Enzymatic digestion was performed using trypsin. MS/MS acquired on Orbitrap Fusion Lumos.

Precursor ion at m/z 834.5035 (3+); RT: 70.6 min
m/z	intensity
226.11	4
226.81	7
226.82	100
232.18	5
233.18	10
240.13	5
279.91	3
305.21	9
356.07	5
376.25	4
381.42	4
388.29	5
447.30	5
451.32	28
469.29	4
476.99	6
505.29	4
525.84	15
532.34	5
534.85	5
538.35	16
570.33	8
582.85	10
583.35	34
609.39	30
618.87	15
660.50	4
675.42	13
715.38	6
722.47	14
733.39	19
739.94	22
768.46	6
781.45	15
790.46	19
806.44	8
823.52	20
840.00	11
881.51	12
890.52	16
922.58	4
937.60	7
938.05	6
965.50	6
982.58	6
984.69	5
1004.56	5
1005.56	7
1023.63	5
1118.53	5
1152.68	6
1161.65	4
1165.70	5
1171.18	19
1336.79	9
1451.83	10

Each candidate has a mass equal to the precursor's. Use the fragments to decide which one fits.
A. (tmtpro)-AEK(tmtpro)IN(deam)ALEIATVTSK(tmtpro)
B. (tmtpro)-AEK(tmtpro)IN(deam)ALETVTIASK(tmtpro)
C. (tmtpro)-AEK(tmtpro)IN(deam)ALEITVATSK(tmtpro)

Candidate B: (tmtpro)-AEK(tmtpro)IN(deam)ALETVTIASK(tmtpro). Matched b and y ions stand at 16 for A, 23 for B and 16 for C.

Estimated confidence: very high
Assigned peaks: 305.21 = intact tag, 376.25 = b1, 451.32 = y1, 505.29 = b2, 525.84 = b4++, 538.35 = y2, 583.35 = b5++, 609.39 = y3, 618.87 = b6++, 675.42 = b7++, 722.47 = y4, 739.94 = b8++, 781.45 = b9-H2O++, 790.46 = b9++, 823.52 = y5, 840.00 = b10++, 881.51 = b11-H2O++, 890.52 = b11++, 922.58 = y6, 937.60 = b3, 938.05 = b12-H2O++, 982.58 = b13++, 1023.63 = y7, 1152.68 = y8, 1165.70 = b5, 1336.79 = y10, 1451.83 = y11